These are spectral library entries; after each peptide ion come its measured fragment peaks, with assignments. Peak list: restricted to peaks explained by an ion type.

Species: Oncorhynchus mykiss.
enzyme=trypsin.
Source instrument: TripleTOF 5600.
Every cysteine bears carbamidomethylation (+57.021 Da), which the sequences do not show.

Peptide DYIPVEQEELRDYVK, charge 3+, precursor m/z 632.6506
243.133	76	internal EL
251.103	999	a2
279.097	539	b2
326.173	177	internal PVE
680.376	76	y5
752.888	772	y12++
793.443	102	y6
809.422	127	y13++
1162.565	127	y9-NH3
1179.586	101	y9
1291.624	101	y10-NH3
1308.652	308	y10
1407.713	102	y11
ID confidence: 0.99

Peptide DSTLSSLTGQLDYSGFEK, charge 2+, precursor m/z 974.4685
201.124	98	internal LS
203.066	49	b2
258.147	122	y2-H2O
286.102	585	b3-H2O
292.129	123	internal SGF
304.111	321	b3
399.191	196	b4-H2O
417.196	148	b4
567.284	594	y5
730.347	394	y6
805.380	73	b8
845.370	249	y7
958.453	295	y8
1086.515	100	y9
1143.533	824	y10
1244.584	999	y11
1444.690	414	y13
ID confidence: 0.99